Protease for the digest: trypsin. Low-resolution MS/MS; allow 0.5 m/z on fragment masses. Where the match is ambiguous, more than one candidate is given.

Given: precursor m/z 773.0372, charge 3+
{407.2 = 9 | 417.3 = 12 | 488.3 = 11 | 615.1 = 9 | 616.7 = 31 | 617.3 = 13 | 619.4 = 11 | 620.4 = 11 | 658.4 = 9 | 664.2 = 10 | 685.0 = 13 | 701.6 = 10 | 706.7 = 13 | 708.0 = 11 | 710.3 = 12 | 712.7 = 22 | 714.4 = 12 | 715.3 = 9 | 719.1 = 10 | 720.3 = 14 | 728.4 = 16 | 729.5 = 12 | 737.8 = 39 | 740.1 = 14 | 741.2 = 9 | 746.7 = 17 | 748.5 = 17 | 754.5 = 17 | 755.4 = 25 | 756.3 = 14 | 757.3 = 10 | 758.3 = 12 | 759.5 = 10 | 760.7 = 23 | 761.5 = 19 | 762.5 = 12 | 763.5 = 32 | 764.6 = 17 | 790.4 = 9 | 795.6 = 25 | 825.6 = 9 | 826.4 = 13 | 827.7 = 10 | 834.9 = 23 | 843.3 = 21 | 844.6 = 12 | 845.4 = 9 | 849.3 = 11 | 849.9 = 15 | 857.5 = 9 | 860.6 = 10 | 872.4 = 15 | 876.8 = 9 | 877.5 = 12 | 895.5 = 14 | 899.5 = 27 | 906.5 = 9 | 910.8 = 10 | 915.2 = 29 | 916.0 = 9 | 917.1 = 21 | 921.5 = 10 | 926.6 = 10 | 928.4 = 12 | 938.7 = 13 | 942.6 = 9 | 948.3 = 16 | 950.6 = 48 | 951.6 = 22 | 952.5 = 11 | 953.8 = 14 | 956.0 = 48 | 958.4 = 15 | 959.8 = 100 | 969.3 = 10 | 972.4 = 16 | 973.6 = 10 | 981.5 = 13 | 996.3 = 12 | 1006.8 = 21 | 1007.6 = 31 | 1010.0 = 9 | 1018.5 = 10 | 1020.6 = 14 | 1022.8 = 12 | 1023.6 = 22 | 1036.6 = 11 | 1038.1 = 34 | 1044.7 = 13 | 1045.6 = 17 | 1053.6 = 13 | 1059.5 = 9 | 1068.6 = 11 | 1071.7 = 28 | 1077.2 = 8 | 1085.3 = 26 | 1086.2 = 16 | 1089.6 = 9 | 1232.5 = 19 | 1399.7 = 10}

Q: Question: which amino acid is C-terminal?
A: Lysine [K].

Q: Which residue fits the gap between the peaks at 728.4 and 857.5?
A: Gap: 129.1 | Match: glutamate (E) | Residue mass: 129.0

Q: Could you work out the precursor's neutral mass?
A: First m/z − 1.00728, then × 3: 2316.090 Da.

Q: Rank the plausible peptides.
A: AEVVETVEDLPEDEEIIEMK
Assignment confidence: 0.99

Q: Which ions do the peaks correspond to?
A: 407.2 [y3], 1232.5 [y10], 616.7 [y10(2+)], 795.6 [y13(2+)], 895.5 [y15(2+)], 959.8 [y16(2+)], 728.4 [b7], 857.5 [b8], 972.4 [b9], 899.5 [b16(2+)], 956.0 [b17(2+)], 1020.6 [b18(2+)], 710.3 [b7-H2O], 973.6 [b9 M+1]

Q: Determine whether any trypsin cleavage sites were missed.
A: Zero.

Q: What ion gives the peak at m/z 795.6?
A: That peak, m/z 795.6, is y13(2+): the last 13 residues (EDLPEDEEIIEMK), charge 2+.